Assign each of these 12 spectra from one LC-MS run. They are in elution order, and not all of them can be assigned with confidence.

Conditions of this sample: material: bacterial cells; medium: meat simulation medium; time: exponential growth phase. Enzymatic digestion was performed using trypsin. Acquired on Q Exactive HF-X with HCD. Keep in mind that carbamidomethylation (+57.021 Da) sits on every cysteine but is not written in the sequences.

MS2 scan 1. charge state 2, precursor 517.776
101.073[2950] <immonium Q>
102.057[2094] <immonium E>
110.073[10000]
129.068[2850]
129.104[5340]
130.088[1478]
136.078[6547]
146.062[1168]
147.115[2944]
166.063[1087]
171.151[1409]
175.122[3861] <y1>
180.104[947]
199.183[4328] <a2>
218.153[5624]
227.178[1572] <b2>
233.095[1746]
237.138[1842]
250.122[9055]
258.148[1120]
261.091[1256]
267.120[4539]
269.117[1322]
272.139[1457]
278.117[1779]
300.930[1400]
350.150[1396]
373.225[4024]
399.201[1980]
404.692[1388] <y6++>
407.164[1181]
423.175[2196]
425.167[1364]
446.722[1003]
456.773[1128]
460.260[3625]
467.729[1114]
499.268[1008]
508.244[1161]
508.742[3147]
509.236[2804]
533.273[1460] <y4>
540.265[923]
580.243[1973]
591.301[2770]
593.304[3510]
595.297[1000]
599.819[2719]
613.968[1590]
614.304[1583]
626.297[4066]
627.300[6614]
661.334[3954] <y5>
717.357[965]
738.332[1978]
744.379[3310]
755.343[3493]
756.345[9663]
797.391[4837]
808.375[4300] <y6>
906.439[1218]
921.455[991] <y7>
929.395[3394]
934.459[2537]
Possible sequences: {"ILM[Oxidation]QTQER": "probable"}
Chemical formula: C42H75N13O15S
Matched intensity: 15%
Protein: S41 family peptidase (RAK27_17835, A0AAW9JUJ5)
Order not shown by the fragments: T5-E7

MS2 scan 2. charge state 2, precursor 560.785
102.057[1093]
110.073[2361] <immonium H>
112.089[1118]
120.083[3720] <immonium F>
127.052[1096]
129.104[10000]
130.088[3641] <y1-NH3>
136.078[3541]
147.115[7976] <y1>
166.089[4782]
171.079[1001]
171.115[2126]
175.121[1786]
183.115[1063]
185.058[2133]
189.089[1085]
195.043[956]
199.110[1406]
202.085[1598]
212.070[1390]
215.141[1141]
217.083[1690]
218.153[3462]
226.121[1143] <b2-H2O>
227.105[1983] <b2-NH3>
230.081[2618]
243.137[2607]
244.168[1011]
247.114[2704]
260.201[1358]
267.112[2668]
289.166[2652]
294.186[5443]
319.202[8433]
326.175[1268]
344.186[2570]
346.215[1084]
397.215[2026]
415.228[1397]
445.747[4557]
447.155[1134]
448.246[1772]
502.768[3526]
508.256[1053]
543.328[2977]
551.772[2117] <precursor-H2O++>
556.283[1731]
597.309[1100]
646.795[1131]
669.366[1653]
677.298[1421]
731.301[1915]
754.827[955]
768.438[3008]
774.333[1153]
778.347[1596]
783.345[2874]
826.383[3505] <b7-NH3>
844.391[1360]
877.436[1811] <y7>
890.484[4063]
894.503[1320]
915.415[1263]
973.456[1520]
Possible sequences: {"DKDVTHFMK": "possible", "KDSFYWFK": "unlikely"}

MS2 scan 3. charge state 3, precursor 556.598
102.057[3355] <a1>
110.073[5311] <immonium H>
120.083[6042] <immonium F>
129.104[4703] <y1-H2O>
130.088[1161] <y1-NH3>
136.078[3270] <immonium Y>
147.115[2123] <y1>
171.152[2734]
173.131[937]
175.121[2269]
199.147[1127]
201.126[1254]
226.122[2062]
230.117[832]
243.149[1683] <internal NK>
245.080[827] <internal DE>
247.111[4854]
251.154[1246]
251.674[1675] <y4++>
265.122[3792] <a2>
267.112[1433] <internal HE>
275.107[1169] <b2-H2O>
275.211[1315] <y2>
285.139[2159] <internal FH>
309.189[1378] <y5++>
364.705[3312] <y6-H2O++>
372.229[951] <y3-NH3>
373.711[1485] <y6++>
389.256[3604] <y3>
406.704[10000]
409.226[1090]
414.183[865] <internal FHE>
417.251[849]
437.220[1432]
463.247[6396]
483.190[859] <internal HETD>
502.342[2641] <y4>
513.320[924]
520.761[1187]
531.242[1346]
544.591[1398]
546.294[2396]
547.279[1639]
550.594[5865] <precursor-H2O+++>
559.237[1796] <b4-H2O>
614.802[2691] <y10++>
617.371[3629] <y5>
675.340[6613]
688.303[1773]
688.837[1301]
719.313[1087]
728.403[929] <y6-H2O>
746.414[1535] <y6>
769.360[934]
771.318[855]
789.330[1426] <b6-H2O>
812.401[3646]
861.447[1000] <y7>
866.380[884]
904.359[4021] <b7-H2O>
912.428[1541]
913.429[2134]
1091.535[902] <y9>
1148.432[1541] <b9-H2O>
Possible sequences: {"EYFHETDEDINKK": "confident"}
Chemical formula: C73H106N18O27
Matched intensity: 55%
Order not shown by the fragments: E1-F3, E5-T6

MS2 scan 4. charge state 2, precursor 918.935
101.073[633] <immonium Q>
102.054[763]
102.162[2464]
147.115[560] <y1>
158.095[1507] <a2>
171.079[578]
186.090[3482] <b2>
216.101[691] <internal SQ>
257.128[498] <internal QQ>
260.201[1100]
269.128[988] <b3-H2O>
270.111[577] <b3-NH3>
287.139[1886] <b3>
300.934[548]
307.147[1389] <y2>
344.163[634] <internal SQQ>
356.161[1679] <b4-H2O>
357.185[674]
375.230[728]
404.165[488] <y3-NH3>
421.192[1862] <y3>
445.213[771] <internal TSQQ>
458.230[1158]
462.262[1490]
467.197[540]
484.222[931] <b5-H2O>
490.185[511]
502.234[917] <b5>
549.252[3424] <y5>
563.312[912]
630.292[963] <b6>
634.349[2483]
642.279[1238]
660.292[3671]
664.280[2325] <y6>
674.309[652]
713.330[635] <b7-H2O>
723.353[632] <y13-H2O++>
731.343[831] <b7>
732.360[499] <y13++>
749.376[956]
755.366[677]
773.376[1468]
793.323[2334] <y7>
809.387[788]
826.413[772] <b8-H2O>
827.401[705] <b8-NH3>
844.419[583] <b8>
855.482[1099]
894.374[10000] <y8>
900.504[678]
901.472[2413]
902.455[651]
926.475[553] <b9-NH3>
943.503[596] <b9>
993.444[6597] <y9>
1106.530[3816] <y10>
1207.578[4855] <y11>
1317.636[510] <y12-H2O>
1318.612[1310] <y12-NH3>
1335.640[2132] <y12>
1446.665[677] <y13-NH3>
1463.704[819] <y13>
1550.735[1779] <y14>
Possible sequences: {"NATSQQTLVTEDGANCK": "confident"}
Chemical formula: C72H121N23O31S
Matched intensity: 70%
Protein: DsbA family oxidoreductase (RAK27_03725, A0AAW9JT37)
Order not shown by the fragments: N1-A2, G13-A14

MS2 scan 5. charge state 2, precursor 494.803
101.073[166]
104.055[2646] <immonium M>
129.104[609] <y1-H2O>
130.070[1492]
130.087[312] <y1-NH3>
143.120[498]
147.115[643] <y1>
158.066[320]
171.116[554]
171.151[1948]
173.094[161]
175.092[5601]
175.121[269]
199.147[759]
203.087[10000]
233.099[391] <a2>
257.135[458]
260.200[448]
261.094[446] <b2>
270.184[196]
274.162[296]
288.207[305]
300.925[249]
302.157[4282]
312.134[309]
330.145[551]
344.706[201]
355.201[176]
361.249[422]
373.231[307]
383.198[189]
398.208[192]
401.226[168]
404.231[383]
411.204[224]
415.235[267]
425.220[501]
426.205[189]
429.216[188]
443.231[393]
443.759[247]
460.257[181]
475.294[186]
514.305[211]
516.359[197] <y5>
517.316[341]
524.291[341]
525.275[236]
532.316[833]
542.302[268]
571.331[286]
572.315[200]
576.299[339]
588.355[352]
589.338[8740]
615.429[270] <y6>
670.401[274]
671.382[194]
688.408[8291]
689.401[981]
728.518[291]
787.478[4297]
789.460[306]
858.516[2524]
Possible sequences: {"MEIVAGLKK": "probable"}
Chemical formula: C44H81N11O12S
Matched intensity: 8%
Protein: UDP-N-acetylmuramoyl-tripeptide--D-alanyl-D-alanine ligase (murF, A0AAW9K2V8)
Order not shown by the fragments: M1-E2, A5-K8

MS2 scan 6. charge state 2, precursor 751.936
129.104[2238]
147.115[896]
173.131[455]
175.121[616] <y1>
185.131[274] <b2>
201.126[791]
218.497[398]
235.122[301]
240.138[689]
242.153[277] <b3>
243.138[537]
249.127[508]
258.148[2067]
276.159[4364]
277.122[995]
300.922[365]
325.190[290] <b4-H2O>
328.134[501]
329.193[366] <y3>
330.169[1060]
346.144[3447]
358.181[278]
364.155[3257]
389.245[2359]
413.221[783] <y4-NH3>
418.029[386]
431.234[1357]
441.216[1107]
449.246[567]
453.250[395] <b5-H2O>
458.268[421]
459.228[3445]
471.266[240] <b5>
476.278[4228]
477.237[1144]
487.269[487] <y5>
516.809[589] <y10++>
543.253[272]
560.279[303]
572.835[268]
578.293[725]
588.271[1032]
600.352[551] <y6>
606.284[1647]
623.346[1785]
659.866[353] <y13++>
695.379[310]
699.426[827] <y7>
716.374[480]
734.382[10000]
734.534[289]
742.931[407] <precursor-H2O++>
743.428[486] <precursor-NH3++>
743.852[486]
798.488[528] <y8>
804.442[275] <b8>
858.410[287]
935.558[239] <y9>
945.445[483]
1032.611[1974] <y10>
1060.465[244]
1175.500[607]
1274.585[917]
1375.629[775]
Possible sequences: {"LAGTQPHVVIGTPGR": "probable"}
Chemical formula: C66H111N21O19
Matched intensity: 14%
Protein: DEAD-box ATP-dependent RNA helicase CshB (cshB, A0AAW9K4T5)
Order not shown by the fragments: L1-A2, T4-Q5, G11-T12, P13-G14

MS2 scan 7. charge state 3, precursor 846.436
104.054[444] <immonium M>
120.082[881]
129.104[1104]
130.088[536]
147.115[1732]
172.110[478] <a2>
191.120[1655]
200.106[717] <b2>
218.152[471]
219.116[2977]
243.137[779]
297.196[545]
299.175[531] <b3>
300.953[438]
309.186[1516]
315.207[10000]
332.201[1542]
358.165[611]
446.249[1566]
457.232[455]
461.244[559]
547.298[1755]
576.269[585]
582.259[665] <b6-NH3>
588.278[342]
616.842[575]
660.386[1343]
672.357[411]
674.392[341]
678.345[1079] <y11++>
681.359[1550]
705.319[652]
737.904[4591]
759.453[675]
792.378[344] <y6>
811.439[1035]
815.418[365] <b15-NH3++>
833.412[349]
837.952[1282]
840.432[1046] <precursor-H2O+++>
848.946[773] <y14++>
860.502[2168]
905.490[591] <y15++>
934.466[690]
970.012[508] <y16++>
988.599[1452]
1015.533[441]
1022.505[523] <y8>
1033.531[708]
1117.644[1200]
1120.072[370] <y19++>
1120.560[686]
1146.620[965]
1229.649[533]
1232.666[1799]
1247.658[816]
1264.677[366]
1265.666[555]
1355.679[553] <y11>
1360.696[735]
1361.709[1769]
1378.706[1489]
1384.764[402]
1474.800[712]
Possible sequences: {"QAVDNAEIVELPHVMVHDEVHR": "probable"}
Chemical formula: C109H173N33O35S
Matched intensity: 13%
Order not shown by the fragments: Q1-A2, D4-A6, V9-L11, P12-V14, M15-V16, H17-R22

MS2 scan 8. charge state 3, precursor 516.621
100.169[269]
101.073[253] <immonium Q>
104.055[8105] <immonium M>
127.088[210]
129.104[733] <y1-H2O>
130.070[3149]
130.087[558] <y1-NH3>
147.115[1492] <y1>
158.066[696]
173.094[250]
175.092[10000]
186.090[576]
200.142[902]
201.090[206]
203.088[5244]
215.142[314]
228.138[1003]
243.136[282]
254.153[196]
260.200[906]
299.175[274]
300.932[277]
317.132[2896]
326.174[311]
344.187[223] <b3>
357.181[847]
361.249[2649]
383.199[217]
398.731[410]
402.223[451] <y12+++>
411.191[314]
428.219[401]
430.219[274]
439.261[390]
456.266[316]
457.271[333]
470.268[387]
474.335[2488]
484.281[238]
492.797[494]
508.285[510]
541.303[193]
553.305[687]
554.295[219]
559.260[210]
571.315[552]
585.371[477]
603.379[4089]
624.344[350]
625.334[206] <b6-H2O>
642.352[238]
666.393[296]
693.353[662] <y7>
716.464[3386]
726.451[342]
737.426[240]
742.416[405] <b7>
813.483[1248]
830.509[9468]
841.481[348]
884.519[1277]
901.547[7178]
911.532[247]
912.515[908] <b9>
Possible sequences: {"SKQEIGVIGMAVMGK": "probable"}
Chemical formula: C66H118N18O20S2
Matched intensity: 17%
Order not shown by the fragments: S1-Q3, E4-V7, M10-G14
Probable second peptide in the scan: MANLEITLK, 2+, precursor 516.80. Ions: 203.088 = b2 | 260.200 = y2 | 317.132 = b3 | 361.249 = y3 | 430.219 = b4 | 474.335 = y4 | 559.260 = b5 | 603.379 = y5 | 716.464 = y6 | 830.509 = y7 | 901.547 = y8

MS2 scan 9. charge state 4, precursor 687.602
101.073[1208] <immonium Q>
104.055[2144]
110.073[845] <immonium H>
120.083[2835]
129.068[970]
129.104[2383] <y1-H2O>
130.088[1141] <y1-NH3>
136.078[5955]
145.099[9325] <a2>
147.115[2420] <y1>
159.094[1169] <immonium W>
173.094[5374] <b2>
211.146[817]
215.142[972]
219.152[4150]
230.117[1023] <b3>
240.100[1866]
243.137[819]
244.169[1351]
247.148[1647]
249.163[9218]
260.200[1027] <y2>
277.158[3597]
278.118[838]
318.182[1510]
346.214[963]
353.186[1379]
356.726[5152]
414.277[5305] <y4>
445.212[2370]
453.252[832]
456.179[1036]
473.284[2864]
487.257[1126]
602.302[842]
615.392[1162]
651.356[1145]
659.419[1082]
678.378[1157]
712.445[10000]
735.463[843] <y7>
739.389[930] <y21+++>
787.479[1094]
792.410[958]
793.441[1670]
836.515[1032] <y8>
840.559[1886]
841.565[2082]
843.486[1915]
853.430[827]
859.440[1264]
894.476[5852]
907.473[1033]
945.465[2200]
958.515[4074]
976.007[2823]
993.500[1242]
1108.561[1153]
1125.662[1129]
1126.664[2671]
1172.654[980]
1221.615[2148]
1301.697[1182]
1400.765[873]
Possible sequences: {"TAGGSGTGAAAQHSQSLENWTAHIPGLK": "probable"}
Chemical formula: C117H183N37O40
Matched intensity: 24%
Protein: Alpha-ketoacid dehydrogenase subunit beta (RAK27_09515, A0AAW9JZJ1)
Order not shown by the fragments: T1-A2, G4-T7, G8-W20, A22-I24, P25-G26

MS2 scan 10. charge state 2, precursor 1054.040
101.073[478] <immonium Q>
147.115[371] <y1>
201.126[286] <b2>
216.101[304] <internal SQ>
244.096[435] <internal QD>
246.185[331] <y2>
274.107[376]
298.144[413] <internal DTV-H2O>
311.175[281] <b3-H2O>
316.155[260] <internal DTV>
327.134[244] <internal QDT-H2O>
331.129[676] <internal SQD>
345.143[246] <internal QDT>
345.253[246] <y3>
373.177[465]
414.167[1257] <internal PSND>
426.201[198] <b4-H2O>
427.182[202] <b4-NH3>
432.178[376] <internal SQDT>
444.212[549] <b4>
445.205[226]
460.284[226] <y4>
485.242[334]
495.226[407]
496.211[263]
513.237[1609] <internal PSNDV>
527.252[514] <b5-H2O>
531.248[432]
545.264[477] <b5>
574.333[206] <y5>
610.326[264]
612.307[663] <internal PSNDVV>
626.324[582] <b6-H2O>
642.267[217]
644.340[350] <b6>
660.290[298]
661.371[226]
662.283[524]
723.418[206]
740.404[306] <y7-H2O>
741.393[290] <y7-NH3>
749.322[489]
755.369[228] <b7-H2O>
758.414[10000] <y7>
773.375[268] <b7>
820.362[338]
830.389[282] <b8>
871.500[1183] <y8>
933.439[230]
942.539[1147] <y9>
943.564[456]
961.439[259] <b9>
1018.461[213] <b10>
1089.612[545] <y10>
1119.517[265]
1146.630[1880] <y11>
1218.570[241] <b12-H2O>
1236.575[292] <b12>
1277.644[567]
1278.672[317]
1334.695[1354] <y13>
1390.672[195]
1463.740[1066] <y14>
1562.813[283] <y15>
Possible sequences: {"ISQDTVEGMGFAIPSNDVVK": "confident"}
Chemical formula: C91H147N23O32S
Matched intensity: 82%
Order not shown by the fragments: I1-S2, Q3-D4, P14-S15
Probable second peptide in the scan: SGEVVGLSNQDANILTTNFK, 2+, precursor 1054.05. Ions: 274.107 = b3 | 373.177 = b4 | 610.326 = y5 | 723.418 = y6

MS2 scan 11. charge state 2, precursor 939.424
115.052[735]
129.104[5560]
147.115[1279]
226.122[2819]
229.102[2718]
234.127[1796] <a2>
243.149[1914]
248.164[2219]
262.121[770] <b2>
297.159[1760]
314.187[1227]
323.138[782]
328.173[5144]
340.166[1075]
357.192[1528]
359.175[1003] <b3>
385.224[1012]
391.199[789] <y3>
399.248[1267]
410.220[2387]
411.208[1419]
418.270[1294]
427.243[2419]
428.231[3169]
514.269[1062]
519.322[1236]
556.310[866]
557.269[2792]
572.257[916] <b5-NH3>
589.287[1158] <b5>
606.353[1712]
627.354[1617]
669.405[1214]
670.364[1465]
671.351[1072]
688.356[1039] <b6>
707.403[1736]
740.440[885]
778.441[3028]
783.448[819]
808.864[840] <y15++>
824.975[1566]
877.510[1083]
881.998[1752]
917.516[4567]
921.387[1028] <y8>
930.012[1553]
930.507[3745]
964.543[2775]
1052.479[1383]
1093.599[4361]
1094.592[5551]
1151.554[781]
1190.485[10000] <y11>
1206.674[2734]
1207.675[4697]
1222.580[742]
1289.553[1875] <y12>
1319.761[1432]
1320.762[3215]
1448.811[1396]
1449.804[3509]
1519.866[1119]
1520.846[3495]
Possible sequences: {"NFPMVVPGDGGWDDSER": "probable"}
Chemical formula: C81H116N22O28S
Matched intensity: 16%
Protein: HD domain-containing protein (RAK27_09530, A0AAW9K3Y3)
Order not shown by the fragments: N1-F2, M4-V5, P7-D9, G10-D14, S15-R17

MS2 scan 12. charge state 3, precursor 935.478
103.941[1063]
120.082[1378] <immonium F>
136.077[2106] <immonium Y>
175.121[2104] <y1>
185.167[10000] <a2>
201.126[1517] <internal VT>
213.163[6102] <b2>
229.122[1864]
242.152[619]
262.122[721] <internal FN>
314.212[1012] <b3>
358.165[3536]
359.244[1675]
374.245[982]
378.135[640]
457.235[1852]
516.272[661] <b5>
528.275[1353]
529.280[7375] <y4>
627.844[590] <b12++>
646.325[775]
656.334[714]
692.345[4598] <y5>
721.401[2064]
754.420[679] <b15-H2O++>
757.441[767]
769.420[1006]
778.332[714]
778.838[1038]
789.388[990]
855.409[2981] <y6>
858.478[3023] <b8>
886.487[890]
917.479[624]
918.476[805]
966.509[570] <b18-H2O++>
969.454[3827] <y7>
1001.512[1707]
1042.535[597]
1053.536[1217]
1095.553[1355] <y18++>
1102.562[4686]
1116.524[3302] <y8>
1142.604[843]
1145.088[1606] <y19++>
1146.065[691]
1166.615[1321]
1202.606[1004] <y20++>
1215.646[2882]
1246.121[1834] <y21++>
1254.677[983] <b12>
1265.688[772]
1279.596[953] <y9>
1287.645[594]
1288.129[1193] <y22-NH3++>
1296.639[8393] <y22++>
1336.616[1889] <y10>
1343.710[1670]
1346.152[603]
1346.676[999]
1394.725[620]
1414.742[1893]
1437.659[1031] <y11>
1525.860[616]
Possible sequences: {"IVTSDVSRPGLELTGYFNYYPQER": "confident"}
Chemical formula: C127H190N32O40
Matched intensity: 61%
Protein: HPr kinase/phosphorylase (hprK, A0AAW9JVU7)
Order not shown by the fragments: I1-V2, S7-R8, P9-E12, P21-E23
Probable second peptide in the scan: DLEVAQLTDENANVALR, 2+, precursor 935.99. Ions: 229.122 = b2 | 358.165 = b3 | 359.244 = y3 | 457.235 = b4 | 528.275 = b5 | 656.334 = b6 | 757.441 = y7 | 769.420 = b7 | 886.487 = y8 | 1001.512 = y9 | 1102.562 = y10 | 1215.646 = y11 | 1343.710 = y12 | 1414.742 = y13